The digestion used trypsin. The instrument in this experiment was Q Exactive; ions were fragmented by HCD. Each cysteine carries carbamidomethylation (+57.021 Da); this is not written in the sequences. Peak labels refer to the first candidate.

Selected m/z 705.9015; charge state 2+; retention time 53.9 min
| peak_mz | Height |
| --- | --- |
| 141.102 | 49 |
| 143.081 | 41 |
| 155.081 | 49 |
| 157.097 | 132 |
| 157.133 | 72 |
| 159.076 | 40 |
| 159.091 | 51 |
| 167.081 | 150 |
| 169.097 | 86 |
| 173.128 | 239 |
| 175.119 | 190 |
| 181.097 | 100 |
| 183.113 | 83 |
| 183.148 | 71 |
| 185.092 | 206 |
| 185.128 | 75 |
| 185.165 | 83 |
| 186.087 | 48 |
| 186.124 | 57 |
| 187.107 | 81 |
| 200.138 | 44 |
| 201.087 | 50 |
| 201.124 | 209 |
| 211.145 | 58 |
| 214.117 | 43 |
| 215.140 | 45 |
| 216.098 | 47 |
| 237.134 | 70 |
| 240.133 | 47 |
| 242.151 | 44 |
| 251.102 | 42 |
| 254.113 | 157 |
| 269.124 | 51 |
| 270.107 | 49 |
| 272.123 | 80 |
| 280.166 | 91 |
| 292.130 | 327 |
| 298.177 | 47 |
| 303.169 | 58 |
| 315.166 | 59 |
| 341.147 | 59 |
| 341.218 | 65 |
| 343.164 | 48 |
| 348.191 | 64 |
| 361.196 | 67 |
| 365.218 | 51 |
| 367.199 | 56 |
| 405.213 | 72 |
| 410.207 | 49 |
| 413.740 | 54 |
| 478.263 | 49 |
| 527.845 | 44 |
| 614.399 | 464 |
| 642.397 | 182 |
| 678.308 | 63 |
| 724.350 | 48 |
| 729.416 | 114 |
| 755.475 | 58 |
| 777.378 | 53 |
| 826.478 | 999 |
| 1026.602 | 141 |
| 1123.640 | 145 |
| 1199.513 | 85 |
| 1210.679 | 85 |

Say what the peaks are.
157.097 internal SP-CO, 167.081 internal SP-H2O, 173.128 a2, 175.119 y1, 183.113 b2-H2O, 183.148 internal LP-CO, 185.092 internal SP, 201.124 b2, 211.145 internal LP, 254.113 internal SPS-H2O, 270.107 internal PDG, 272.123 internal SPS, 280.166 internal ISP-H2O, 298.177 internal ISP, 341.147 internal PDGA, 341.218 internal GAVL, 343.164 internal DGAV, 365.218 y7^2, 367.199 b4-H2O, 413.740 y8^2, 614.399 y6, 729.416 y7, 826.478 y8, 1026.602 y10, 1123.640 y11, 1210.679 y12

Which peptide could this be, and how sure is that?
{"SISPSLPDGAVLVR": "99%"}

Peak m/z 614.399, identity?
m/z: 614.399 | Ion: y6 | Description: the last 6 residues (GAVLVR), charge 1+